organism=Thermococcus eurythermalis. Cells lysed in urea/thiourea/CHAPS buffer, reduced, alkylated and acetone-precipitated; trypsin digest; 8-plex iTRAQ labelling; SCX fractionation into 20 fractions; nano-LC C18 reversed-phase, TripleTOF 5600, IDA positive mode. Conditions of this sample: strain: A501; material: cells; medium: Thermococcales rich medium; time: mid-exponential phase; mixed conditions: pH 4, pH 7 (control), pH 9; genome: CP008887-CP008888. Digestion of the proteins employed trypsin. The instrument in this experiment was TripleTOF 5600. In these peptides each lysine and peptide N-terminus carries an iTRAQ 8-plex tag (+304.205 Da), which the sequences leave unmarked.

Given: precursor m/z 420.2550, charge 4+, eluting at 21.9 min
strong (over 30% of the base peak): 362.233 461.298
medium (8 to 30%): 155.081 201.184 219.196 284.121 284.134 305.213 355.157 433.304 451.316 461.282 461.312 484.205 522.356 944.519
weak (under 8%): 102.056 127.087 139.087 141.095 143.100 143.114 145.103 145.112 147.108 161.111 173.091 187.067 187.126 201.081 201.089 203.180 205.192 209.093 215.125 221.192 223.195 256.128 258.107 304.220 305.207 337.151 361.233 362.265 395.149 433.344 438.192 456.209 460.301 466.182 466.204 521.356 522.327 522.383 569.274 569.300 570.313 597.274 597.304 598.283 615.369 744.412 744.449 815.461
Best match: GVPGEAELVAK
P(correct): 99%
Modified residues: only the fixed ones
Theoretical neutral mass: 1676.9922 Da
Intensity explained: 59%
Backbone bonds with an ion: 8 of 10
Organism: Thermococcus eurythermalis
Peak annotations: 102.056 is immonium E, 127.087 is internal PG-CO, 155.081 is internal PG, 173.091 is internal EA-CO, 187.067 is internal GE, 201.089 is internal EA, 258.107 is internal GEA, 284.121 is internal PGE, 305.213 is tag ion, 355.157 is internal PGEA, 362.233 is b1, 433.304 is a2, 451.316 is y1, 461.298 is b2, 484.205 is internal PGEAE, 522.356 is y2, 615.369 is b4, 744.412 is b5, 815.461 is b6, 944.519 is b7